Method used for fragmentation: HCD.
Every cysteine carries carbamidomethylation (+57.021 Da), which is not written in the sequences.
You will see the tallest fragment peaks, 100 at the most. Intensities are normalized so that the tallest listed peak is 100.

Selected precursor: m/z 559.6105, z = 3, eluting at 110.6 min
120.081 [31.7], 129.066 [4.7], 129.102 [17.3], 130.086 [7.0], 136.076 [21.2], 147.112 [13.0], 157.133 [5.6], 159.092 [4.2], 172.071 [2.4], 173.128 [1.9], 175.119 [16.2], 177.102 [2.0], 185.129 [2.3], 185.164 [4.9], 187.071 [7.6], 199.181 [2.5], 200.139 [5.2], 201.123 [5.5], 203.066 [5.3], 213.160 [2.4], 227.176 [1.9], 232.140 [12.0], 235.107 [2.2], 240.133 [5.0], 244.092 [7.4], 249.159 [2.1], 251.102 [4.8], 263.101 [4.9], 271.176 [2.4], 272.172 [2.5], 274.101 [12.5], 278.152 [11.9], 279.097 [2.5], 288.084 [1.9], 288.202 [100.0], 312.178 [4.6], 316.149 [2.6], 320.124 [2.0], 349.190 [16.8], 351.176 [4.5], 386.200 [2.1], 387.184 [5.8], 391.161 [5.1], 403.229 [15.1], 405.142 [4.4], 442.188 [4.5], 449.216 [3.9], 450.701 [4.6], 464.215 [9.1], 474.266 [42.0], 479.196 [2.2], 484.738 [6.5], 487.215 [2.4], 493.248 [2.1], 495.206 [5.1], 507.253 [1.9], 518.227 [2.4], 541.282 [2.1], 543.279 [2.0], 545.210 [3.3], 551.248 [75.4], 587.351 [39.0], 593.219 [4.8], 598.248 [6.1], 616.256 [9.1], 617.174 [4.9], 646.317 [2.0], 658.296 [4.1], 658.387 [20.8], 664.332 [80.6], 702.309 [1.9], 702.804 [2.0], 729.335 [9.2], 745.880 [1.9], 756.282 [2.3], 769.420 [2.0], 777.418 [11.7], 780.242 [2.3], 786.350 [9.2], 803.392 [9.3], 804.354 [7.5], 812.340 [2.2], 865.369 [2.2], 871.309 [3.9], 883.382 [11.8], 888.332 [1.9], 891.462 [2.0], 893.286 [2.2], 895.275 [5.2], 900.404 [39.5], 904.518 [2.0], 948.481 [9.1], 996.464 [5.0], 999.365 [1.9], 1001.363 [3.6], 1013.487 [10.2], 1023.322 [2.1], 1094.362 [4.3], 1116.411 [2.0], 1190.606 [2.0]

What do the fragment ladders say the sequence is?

The precursor at m/z 559.6105, charge 3+, has a neutral mass of 1675.810 Da.

y series, C-terminal end first, starting from the mass of water plus a proton (19.018):
y1 147.112: +128.094 = K
y2 278.152: +131.040 = M
y3 349.190: +71.038 = A
y4 464.215: +115.025 = D
y5 551.248: +87.033 = S
y6 664.332: +113.084 = L/I
y7 777.418: +113.086 = L/I
y8 891.462: +114.044 = N
y9 948.481: +57.019 = G
y11 1190.606: +242.125 = a gap consistent with E + L/I, or K + N
Subtract the last y ion from the whole peptide (MH+): 486.21 = an open gap

b ions in order from the N-terminus, measured from a proton (1.007):
b? 187.071: +186.064 = a gap consistent with W, or A + D, or E + G
b? 244.092: +57.021 = G
b? 487.215: +243.123 = a gap consistent with D + K, or R + S
b? 616.256: +129.041 = E
b? 729.335: +113.079 = L/I
b? 900.404: +171.069 = a gap consistent with G + N
b? 1013.487: +113.083 = L/I

Combined: (186.064 Da)G(243.123 Da)ELGNLLSDAMK. These steps give only the mass of each gap. L is written for L/I.

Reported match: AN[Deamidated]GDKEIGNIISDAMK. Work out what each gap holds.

186.064 = AN[Deamidated] (calculated 186.064)
243.123 = DK (calculated 243.122)
Its calculated mass is 1675.809 Da, and the precursor gives 1675.810.

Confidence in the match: near certain
Fragment ions:
147.112 y1
278.152 y2
349.190 y3
464.215 y4
551.248 y5
664.332 y6
777.418 y7
891.462 y8
948.481 y9
1190.606 y11
745.880 y14(2+)
803.392 y15(2+)
187.071 b2
244.092 b3
487.215 b5
616.256 b6
729.335 b7
900.404 b9
450.701 b9(2+)
1013.487 b10
507.253 b10(2+)
129.102 y1-H2O
130.086 y1-NH3
646.317 y6-H2O
235.107 b5-H2O(2+)
598.248 b6-H2O
883.382 b9-NH3
442.188 b9-NH3(2+)
996.464 b10-NH3
172.071 GN internal
173.128 IS-CO internal
199.181 II-CO internal
201.123 IS internal
203.066 SD internal
227.176 II internal
274.101 SDA internal
288.084 N[Deamidated]GD internal
316.149 ISD internal
387.184 ISDA internal
405.142 SDAM internal